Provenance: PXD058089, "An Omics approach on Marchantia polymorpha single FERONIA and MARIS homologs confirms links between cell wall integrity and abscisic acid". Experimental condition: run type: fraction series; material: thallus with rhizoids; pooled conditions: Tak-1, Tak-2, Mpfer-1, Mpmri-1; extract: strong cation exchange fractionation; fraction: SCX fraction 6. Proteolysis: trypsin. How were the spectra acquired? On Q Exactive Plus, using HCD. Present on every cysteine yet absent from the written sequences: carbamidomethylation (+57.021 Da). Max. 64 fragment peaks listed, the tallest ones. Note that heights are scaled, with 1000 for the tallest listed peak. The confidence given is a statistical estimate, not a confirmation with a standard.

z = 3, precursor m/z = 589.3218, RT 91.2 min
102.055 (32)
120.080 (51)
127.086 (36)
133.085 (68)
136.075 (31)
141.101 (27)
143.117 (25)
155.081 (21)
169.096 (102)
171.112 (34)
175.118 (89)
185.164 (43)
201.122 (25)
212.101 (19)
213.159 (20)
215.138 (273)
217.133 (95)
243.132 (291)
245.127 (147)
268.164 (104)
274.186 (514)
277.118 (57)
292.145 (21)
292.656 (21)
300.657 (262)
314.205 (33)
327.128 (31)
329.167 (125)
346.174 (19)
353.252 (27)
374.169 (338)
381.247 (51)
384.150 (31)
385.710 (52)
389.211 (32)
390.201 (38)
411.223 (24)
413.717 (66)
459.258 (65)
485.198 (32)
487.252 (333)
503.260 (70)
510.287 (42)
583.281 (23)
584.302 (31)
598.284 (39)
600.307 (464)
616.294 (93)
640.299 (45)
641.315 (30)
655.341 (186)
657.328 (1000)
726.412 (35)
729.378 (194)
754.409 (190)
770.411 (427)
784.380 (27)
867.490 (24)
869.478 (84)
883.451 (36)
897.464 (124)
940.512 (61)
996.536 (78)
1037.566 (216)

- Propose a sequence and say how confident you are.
  IEPFELPAVLGPNDVR (almost certain, 99%)

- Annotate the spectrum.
  102.055 Imm-E, 120.080 Imm-F, 127.086 internal GP-CO, 141.101 internal PA-CO, 143.117 internal AV-CO, 155.081 internal GP, 169.096 internal PA, 171.112 internal AV, 175.118 y1, 185.164 internal VL-CO, 212.101 internal PN, 213.159 internal VL, 215.138 a2, 217.133 internal PF-CO, 243.132 b2, 245.127 internal PF, 268.164 internal PAV, 274.186 y2, 277.118 internal FE, 292.145 y5-NH3^2, 300.657 y5^2, 327.128 internal PND, 329.167 y6^2, 374.169 internal EPF, 381.247 internal LPAV, 384.150 internal GPND, 385.710 y7^2, 389.211 y3, 390.201 internal FEL, 411.223 internal ELPA, 459.258 a4, 487.252 b4, 510.287 y10-H2O^2, 583.281 y5-NH3, 584.302 internal PFELP, 598.284 b5-H2O, 600.307 y5, 616.294 b5, 640.299 y6-NH3, 655.341 internal PFELPA, 657.328 y6, 729.378 b6, 770.411 y7, 869.478 y8, 897.464 b8, 940.512 y9, 996.536 b9, 1037.566 y10

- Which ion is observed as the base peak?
  m/z 657.328 = y6; the last 6 residues (GPNDVR), charge 1+.

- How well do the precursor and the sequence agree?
  The theoretical value, m/z 589.3210, yields a relative error of +1.4 ppm.

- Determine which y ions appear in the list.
  y1, y2, y3, y5, y6, y7, y8, y9 and y10.

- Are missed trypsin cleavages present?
  No.